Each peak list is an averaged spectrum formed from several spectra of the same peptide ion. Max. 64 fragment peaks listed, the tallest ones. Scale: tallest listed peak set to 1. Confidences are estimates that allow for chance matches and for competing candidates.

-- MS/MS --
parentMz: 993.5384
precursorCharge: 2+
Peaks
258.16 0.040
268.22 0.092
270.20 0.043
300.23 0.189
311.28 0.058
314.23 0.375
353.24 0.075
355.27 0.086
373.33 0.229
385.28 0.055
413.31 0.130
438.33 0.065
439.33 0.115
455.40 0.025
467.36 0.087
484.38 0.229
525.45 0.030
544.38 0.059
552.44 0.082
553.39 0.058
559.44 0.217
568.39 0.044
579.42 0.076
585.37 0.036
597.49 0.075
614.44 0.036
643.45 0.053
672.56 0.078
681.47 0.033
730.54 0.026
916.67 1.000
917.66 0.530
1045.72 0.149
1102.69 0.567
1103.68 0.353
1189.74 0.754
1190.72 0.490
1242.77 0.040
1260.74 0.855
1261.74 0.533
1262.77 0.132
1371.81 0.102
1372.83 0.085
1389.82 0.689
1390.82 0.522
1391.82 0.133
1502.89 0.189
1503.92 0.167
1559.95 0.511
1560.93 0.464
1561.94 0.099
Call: ELALGLEASGEPFLWVVR
Estimated confidence: almost certain
Mods: none; Share of listed intensity explained: 84%
Annotation: 373.33: y3; 559.44: y4; 672.56: y5; 916.67: y7; 1045.72: y8; 1102.69: y9; 1189.74: y10; 1260.74: y11; 1389.82: y12; 1502.89: y13; 1559.95: y14; 314.23: b3; 484.38: b5; 597.49: b6; 355.27: y3-H2O; 1242.77: y11-H2O; 1371.81: y12-H2O; 467.36: b5-NH3; 579.42: b6-H2O; 917.66: y7 isotope; 1103.68: y9 isotope; 1190.72: y10 isotope; 1261.74: y11 isotope; 1390.82: y12 isotope; 1503.92: y13 isotope; 1560.93: y14 isotope

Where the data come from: The sample was obtained from Zea mays. MS/MS fragmentation: HCD. MS2 resolution: low (0.5 m/z tolerance).